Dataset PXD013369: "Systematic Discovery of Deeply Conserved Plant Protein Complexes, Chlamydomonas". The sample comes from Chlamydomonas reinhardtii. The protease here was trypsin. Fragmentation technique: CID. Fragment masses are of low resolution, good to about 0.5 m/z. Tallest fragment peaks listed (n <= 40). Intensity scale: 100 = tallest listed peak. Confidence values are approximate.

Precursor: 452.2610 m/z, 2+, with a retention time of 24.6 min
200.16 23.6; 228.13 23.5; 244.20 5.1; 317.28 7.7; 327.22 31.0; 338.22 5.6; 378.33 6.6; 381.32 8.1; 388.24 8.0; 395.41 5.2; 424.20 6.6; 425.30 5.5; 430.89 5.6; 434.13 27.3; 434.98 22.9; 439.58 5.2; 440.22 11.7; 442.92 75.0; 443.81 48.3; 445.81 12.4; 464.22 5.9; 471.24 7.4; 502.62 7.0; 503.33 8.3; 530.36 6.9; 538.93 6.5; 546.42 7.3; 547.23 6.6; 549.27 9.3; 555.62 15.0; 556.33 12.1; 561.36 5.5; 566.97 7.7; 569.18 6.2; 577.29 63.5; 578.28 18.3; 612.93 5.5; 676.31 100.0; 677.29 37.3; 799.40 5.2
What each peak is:
* 464.22 = y4
* 577.29 = y5
* 676.31 = y6
* 395.41 = y7(2+)
* 228.13 = b2
* 327.22 = b3
* 440.22 = b4
* 200.16 = a2
* 442.92 = prec-H2O(2+)
* 578.28 = y5 13C
* 677.29 = y6 13C
Assignment: NLVIDTTK (55%); GAVVLSETK (40%)
Different peptides fit this precursor.
Observed mass: 902.507 Da